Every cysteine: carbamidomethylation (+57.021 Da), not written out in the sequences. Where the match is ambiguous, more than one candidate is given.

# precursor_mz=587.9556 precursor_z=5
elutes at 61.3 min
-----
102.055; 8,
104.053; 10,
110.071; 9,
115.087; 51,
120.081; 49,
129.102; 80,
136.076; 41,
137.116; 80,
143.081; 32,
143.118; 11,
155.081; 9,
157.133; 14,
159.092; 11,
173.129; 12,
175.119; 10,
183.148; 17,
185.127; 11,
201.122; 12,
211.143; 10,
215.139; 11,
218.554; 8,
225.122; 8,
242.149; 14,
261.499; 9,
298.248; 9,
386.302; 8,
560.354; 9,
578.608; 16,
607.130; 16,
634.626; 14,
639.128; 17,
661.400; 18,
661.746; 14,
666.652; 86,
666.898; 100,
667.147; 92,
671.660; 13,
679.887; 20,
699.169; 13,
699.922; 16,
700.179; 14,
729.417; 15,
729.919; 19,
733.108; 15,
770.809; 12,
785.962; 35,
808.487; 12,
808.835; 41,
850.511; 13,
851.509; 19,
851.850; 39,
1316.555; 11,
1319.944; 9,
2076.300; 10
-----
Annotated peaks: imm E (102.055), imm H (110.071), a2 (115.087), imm Y (136.076), b2 (143.081), y1 (175.119), y17³⁺ (661.400), y11²⁺ (679.887), y12²⁺ (729.417), y12²⁺ 13C (729.919), y19³⁺ (733.108), y20³⁺ (770.809), y13²⁺ (785.962), y22³⁺ (851.509), y22³⁺ 13C (851.850)
Candidate peptides:
#1 AALQELLSKGLIKLVSKHRAQVIYTR | high
PTMs: none | Chemical formula: C133H231N39O35 | Share of listed intensity explained: 27% | Bond coverage: 9 of 25 | Source protein: Small ribosomal subunit protein eS25 (RPS25, P62851) | Protein positions: 86-111 | Taxon: Homo sapiens | Precursor neutral mass: 2934.742 Da | Residues the ladder does not order: L3-Q4, E5-L6, S8-K9, G10-K13, S16-T25

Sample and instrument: Species sampled: Homo sapiens. Sample conditions: material: cell lysate; method: SILAC, Q Exactive; silac pair: MCF-10A vs MCF-7. The peptides result from digestion with trypsin. Spectra were acquired by HCD fragmentation.